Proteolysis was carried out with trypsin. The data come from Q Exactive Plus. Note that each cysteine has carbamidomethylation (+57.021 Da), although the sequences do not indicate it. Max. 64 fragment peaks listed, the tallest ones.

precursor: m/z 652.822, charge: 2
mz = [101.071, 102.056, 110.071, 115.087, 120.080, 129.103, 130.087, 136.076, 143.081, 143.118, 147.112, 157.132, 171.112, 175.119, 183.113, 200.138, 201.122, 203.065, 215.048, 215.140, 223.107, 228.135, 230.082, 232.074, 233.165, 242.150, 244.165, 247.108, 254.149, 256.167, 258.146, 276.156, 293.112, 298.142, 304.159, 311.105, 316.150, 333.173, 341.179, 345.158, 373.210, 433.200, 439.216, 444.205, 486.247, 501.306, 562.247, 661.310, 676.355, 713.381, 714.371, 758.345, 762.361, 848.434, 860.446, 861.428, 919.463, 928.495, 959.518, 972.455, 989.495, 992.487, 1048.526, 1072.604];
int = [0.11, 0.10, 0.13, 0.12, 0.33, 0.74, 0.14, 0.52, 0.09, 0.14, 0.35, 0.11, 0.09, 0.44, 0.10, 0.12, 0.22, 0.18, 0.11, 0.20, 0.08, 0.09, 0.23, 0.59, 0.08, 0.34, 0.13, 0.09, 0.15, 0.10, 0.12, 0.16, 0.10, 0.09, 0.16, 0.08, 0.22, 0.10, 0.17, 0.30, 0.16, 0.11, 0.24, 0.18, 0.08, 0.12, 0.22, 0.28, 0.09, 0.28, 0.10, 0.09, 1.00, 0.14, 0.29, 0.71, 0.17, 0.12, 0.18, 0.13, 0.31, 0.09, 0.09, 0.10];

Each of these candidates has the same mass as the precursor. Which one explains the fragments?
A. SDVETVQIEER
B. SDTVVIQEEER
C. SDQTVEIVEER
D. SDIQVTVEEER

D; SDIQVTVEEER. In terms of matched b and y ions, the counts are 4 for A, 5 for B, 4 for C and 11 for D.

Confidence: confident
What each peak is: y1 at 175.119 | y2 at 304.159 | y3 at 433.200 | y4 at 562.247 | y5 at 661.310 | y6 at 762.361 | y7 at 861.428 | y8 at 989.495 | b2 at 203.065 | b3 at 316.150 | b4 at 444.205 | y8-NH3 at 972.455 | y8-H2O^2 at 486.247 | b3-H2O at 298.142 | imm. Q at 101.071 | imm. E at 102.056